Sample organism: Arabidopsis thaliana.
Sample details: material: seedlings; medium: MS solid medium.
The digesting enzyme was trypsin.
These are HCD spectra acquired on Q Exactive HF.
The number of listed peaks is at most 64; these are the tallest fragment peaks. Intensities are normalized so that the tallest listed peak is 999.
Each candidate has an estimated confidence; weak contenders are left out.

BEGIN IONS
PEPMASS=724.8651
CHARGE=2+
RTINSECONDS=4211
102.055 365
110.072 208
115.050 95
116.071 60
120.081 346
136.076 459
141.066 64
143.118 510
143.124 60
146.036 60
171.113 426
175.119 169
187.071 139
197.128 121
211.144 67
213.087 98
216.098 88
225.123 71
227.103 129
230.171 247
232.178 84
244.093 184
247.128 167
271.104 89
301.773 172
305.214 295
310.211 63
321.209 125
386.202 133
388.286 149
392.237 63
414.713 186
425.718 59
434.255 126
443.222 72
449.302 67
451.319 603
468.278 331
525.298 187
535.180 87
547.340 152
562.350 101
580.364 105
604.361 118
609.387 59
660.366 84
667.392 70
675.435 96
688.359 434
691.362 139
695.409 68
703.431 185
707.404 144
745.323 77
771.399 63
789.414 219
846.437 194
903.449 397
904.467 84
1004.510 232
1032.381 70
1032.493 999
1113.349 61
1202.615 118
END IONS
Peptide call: [+304.2071]-YGYTGGEIGLD
Confidence: 99%
Molecular formula: C59[13C]7H98N12[15N]2O22; Precursor error: +0.1 ppm; Bonds covered: 8 of 10; Precursor neutral mass: 1447.716 Da; Termini: one end was not made by the enzyme; Order not fixed by the main ion series: I8-G9, L10-D11
Fragment annotation: {"102.06": "immonium E", "136.08": "immonium Y", "216.10": "int TGG", "244.09": "int GGE", "247.13": "y2", "305.21": "whole tag", "468.28": "b1", "525.30": "b2", "660.37": "a3", "688.36": "b3", "771.40": "b4-H2O", "789.41": "b4", "846.44": "b5", "903.45": "b6", "1032.49": "b7", "1202.62": "b9"}